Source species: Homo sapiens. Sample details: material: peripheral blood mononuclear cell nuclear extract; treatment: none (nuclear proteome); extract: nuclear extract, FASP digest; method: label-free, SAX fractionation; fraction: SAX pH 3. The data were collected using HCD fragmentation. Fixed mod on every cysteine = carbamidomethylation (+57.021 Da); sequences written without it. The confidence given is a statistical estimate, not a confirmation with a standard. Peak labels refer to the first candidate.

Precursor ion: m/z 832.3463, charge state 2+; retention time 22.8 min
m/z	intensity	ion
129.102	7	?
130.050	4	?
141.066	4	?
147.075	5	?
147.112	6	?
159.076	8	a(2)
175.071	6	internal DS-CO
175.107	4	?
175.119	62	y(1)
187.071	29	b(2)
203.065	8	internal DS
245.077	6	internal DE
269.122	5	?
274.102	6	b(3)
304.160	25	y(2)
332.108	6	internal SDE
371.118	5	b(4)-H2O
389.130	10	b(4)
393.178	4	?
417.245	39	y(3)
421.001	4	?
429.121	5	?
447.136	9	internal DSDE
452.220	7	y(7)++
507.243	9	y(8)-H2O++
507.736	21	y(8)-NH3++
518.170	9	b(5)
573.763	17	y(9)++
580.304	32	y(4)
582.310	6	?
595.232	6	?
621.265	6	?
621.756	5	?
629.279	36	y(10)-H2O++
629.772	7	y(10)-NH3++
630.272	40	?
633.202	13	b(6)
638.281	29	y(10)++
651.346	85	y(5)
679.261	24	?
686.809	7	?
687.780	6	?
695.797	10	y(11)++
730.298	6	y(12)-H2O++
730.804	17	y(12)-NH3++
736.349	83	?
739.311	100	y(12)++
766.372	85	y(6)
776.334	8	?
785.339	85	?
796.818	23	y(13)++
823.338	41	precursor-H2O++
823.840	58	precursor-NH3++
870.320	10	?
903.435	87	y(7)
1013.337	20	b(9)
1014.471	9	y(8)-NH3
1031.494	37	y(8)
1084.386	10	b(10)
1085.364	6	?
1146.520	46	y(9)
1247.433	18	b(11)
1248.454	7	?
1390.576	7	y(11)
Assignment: ADSDEDQHDAYLER
Confidence: confident
Mods: none; Theoretical neutral mass: 1662.6758 Da; Matched intensity: 75%; Cleavages seen: 13 of 13; Observed mass: 1662.678 Da; Stretches of unproven order: none